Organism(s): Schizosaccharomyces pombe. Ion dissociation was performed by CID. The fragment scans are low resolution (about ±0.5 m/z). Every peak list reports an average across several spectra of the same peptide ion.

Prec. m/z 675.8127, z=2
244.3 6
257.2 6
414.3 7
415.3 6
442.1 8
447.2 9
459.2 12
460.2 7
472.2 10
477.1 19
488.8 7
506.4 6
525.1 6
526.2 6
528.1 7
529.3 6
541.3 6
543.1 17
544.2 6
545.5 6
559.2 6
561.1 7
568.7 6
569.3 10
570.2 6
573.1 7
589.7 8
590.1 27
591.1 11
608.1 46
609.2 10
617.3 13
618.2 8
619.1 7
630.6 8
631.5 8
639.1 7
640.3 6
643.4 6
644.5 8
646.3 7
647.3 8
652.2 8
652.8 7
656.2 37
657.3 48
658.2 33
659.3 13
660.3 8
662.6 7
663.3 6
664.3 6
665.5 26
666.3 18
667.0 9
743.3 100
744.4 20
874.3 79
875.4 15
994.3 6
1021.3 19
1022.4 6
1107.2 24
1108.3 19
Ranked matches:
1. GGQSFMPEC[+57.0215]LPK, probability 99%
Calculated monoisotopic mass: 1349.6108 Da | Explained intensity: 45% | Cleavages seen: 7 of 11 | Organism: Schizosaccharomyces pombe
Peak identities:
- 743.3: y6
- 874.3: y7
- 608.1: b6
- 590.1: b6-H2O
- 1107.2: b10
- 744.4: y6 isotope
- 1021.3: y8
- 477.1: b5
- 875.4: y7 isotope
- 459.2: b5-H2O
- 609.2: b6 isotope
- 667.0: prec-H2O²⁺
- 647.3: y11²⁺
- 646.3: y5
- 1022.4: y8 isotope
- 994.3: b9